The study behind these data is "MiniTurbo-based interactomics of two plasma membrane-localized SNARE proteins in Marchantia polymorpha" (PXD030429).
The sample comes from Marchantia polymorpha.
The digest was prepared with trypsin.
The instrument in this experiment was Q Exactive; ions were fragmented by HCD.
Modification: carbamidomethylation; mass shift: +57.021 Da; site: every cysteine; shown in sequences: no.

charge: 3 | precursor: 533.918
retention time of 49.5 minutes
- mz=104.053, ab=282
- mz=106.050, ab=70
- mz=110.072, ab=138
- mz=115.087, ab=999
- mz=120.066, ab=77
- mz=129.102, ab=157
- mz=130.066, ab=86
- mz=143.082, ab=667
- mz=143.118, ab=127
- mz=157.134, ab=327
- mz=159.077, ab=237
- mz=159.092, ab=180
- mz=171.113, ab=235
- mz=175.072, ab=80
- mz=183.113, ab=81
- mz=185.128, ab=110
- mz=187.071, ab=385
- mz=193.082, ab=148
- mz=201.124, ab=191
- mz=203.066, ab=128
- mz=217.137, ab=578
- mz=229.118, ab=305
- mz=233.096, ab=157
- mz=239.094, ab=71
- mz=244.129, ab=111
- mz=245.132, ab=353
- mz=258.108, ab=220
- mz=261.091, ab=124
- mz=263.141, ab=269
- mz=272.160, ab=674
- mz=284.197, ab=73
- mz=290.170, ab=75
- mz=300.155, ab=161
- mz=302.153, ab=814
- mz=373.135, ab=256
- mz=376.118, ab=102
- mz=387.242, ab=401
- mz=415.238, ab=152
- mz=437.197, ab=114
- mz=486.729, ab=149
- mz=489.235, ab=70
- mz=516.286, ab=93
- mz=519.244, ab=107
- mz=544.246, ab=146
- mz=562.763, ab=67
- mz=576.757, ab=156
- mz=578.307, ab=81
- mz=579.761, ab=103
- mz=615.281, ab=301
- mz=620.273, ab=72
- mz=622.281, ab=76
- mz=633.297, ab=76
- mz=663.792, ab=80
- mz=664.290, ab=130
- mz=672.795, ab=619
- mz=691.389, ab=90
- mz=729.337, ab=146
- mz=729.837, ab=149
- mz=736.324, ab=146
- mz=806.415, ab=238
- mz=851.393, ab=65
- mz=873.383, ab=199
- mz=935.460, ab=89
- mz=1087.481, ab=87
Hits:
* AAIDAADVHNKWDSS | 0.99
Mods: none | Formula: C68H102N20O25 | Theoretical neutral mass: 1598.7325 Da | Explained intensity: 40% | Protein match: Large ribosomal subunit protein eL14 domain-containing protein (AXG93_1333s1040, A0A176WRL1) | Cleavage: one end was not made by the enzyme | Residues whose order the peaks leave open: K11-D13
Matched peaks: a2 at 115.09, b2 at 143.08, y12++ at 672.80, y11++ at 615.28, internal DAAD at 373.14, internal DAA at 258.11, y7 at 873.38, immonium W at 159.09, internal AID at 300.16, y8++ at 486.73, y13++ isotope at 729.84, y2 at 193.08, y13++ at 729.34, y9++ at 544.25, y6 at 736.32, immonium H at 110.07, y12-H2O++ isotope at 664.29, y7++ at 437.20, y10++ at 579.76, y9 at 1087.48, y2-H2O at 175.07, y12-H2O++ at 663.79, y5 at 622.28, y1 at 106.05